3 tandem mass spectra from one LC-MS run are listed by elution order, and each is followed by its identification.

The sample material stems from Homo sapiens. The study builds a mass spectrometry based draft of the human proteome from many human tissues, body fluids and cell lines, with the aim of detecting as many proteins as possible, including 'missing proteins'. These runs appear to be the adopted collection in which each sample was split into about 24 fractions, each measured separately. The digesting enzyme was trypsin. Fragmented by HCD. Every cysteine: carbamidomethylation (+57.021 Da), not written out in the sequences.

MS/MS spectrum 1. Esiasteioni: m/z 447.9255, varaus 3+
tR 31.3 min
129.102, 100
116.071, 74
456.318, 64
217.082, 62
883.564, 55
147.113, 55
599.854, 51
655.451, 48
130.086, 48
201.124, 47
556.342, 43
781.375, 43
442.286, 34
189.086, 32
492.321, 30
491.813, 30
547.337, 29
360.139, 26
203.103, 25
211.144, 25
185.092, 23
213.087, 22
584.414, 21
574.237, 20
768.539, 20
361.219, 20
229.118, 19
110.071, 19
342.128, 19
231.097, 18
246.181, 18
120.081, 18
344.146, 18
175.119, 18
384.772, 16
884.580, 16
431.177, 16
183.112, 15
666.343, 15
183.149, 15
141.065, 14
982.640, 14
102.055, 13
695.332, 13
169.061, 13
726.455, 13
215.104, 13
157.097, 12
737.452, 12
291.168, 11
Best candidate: [Acetyl]-TSEVDLAKPLVK
Certainty: 0.99
Other contenders: n/a
Theoretical neutral mass: 1340.7551 Da | Error: -0.3 ppm | Backbone bonds with an ion: 10 of 11
Fragment assignments:
129.102, 100 <y1-H2O>
116.071, 74 <a1>
456.318, 64 <y4>
217.082, 62 <internal SE>
883.564, 55 <y8>
147.113, 55 <y1>
599.854, 51 <y11(2+)>
655.451, 48 <y6>
130.086, 48 <y1-NH3>
201.124, 47 <internal EV-CO>
556.342, 43 <y10(2+)>
781.375, 43 <?>
442.286, 34 <y8(2+)>
189.086, 32 <internal SE-CO>
492.321, 30 <?>
491.813, 30 <y9(2+)>
547.337, 29 <y10-H2O(2+)>
360.139, 26 <b3>
203.103, 25 <a2>
211.144, 25 <internal PL>
185.092, 23 <?>
213.087, 22 <b2-H2O>
584.414, 21 <y5>
574.237, 20 <b5>
768.539, 20 <y7>
361.219, 20 <?>
229.118, 19 <internal EV>
110.071, 19 <?>
342.128, 19 <b3-H2O>
231.097, 18 <b2>
246.181, 18 <y2>
120.081, 18 <?>
344.146, 18 <internal EVD>
175.119, 18 <?>
384.772, 16 <y7(2+)>
884.580, 16 <?>
431.177, 16 <internal SEVD>
183.112, 15 <?>
666.343, 15 <?>
183.149, 15 <internal PL-CO>
141.065, 14 <?>
982.640, 14 <y9>
102.055, 13 <imm E>
695.332, 13 <?>
169.061, 13 <?>
726.455, 13 <?>
215.104, 13 <internal VD>
157.097, 12 <?>
737.452, 12 <?>
291.168, 11 <?>

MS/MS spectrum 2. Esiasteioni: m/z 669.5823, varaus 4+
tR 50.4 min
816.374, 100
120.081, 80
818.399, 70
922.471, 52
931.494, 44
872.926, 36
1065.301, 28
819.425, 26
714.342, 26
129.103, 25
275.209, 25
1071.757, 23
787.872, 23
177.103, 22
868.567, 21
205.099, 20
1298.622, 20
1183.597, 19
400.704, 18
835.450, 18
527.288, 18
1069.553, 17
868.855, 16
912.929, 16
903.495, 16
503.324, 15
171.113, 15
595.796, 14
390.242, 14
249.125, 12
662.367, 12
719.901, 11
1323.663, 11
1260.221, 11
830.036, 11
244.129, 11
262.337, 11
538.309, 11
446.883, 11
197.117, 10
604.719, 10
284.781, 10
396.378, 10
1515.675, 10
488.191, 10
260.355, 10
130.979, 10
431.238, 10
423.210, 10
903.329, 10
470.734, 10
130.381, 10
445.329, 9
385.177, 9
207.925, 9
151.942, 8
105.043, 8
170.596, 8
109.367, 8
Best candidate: DKPSVFSGLLGFEDNFSSMNLDKK
Certainty: 0.99
Other contenders: n/a
Theoretical neutral mass: 2674.2949 Da | Error: +2.0 ppm | Backbone bonds with an ion: 15 of 23
Fragment assignments:
816.374, 100 <y14(2+)>
120.081, 80 <imm F>
818.399, 70 <b8>
922.471, 52 <y8>
931.494, 44 <b9>
872.926, 36 <y15(2+)>
1065.301, 28 <?>
819.425, 26 <?>
714.342, 26 <y12(2+)>
129.103, 25 <y1-H2O>
275.209, 25 <y2>
1071.757, 23 <?>
787.872, 23 <y13(2+)>
177.103, 22 <internal GF-CO>
868.567, 21 <?>
205.099, 20 <internal GF>
1298.622, 20 <y11>
1183.597, 19 <y10>
400.704, 18 <b8-H2O(2+)>
835.450, 18 <y7>
527.288, 18 <b5>
1069.553, 17 <y9>
868.855, 16 <?>
912.929, 16 <?>
903.495, 16 <?>
503.324, 15 <y4>
171.113, 15 <internal GL>
595.796, 14 <?>
390.242, 14 <y3>
249.125, 12 <?>
662.367, 12 <?>
719.901, 11 <?>
1323.663, 11 <?>
1260.221, 11 <?>
830.036, 11 <?>
244.129, 11 <b2>
262.337, 11 <?>
538.309, 11 <?>
446.883, 11 <?>
197.117, 10 <?>
604.719, 10 <?>
284.781, 10 <?>
396.378, 10 <?>
1515.675, 10 <?>
488.191, 10 <?>
260.355, 10 <?>
130.979, 10 <?>
431.238, 10 <?>
423.210, 10 <?>
903.329, 10 <?>
470.734, 10 <?>
130.381, 10 <?>
445.329, 9 <?>
385.177, 9 <?>
207.925, 9 <?>
151.942, 8 <?>
105.043, 8 <?>
170.596, 8 <?>
109.367, 8 <?>

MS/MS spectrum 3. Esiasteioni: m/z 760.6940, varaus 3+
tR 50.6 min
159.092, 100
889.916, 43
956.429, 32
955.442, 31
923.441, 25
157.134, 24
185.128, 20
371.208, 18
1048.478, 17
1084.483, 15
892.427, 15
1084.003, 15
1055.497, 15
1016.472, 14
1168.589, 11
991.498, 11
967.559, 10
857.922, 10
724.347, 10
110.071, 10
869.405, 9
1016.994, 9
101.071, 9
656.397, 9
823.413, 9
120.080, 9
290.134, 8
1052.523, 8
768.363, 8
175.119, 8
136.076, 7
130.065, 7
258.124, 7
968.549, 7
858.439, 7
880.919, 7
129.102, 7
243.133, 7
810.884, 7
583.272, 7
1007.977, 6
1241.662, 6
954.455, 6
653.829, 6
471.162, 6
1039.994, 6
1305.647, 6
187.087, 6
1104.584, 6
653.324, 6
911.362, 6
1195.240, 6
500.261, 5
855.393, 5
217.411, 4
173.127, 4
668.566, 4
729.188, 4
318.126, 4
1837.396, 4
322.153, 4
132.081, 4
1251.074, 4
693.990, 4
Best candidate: LAWMGTWEHLVSTGFNQM[Oxidation]R
Certainty: 0.99
Other contenders: n/a
Theoretical neutral mass: 2279.0616 Da | Error: -0.6 ppm | Backbone bonds with an ion: 12 of 18
Fragment assignments:
159.092, 100 <imm W>
889.916, 43 <y15(2+)>
956.429, 32 <y8>
955.442, 31 <y16(2+)>
923.441, 25 <y16-CH4SO(2+)>
157.134, 24 <a2>
185.128, 20 <b2>
371.208, 18 <b3>
1048.478, 17 <y17(2+)>
1084.483, 15 <?>
892.427, 15 <y8-CH4SO>
1084.003, 15 <y18(2+)>
1055.497, 15 <y9>
1016.472, 14 <?>
1168.589, 11 <y10>
991.498, 11 <y9-CH4SO>
967.559, 10 <?>
857.922, 10 <y15-CH4SO(2+)>
724.347, 10 <?>
110.071, 10 <imm H>
869.405, 9 <y7>
1016.994, 9 <?>
101.071, 9 <imm Q>
656.397, 9 <?>
823.413, 9 <?>
120.080, 9 <imm F>
290.134, 8 <internal WM-CO>
1052.523, 8 <?>
768.363, 8 <?>
175.119, 8 <y1>
136.076, 7 <?>
130.065, 7 <?>
258.124, 7 <internal AW>
968.549, 7 <?>
858.439, 7 <?>
880.919, 7 <y15-H2O(2+)>
129.102, 7 <?>
243.133, 7 <?>
810.884, 7 <y13(2+)>
583.272, 7 <?>
1007.977, 6 <?>
1241.662, 6 <?>
954.455, 6 <?>
653.829, 6 <b11-H2O(2+)>
471.162, 6 <?>
1039.994, 6 <?>
1305.647, 6 <y11>
187.087, 6 <?>
1104.584, 6 <y10-CH4SO>
653.324, 6 <y11(2+)>
911.362, 6 <?>
1195.240, 6 <?>
500.261, 5 <y4-CH4SO>
855.393, 5 <?>
217.411, 4 <?>
173.127, 4 <?>
668.566, 4 <?>
729.188, 4 <?>
318.126, 4 <internal WM>
1837.396, 4 <?>
322.153, 4 <y2>
132.081, 4 <?>
1251.074, 4 <?>
693.990, 4 <?>